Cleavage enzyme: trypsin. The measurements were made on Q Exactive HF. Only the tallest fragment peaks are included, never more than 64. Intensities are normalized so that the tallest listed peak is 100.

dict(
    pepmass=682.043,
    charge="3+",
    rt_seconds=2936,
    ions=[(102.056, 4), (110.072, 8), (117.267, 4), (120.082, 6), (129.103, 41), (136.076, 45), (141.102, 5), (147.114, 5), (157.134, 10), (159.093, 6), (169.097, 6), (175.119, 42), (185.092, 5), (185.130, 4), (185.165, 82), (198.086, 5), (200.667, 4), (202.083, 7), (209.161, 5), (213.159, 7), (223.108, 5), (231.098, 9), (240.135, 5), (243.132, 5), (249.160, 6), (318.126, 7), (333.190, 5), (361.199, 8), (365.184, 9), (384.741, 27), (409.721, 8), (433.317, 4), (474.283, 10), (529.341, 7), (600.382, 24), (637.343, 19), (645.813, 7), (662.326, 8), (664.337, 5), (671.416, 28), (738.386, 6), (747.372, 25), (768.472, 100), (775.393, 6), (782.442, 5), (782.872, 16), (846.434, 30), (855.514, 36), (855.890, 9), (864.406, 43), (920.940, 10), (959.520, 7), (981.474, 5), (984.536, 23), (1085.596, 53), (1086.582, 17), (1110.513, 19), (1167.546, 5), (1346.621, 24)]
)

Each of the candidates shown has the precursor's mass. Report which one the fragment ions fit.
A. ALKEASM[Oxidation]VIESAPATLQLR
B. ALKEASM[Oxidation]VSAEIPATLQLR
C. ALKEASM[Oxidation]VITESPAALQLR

C fits best.

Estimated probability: 99%
Labelled peaks: y7 (768.472) | int(VI-28) (185.165) | y10 (1085.596) | y1 (175.119) | y8 (855.514) | b8 (846.434) | y6 (671.416) | y7^2 (384.741) | b7 (747.372) | y5 (600.382) | y9 (984.536) | a2 (157.134) | b7-18^2 (365.184) | int(TE) (231.098) | int(VI) (213.159) | b9 (959.520) | y4 (529.341) | int(PA) (169.097) | int(PAA) (240.135) | b8-64 (782.442) | int(PA-28) (141.102) | int(SP) (185.092) | b2 (185.130) | E immonium (102.056)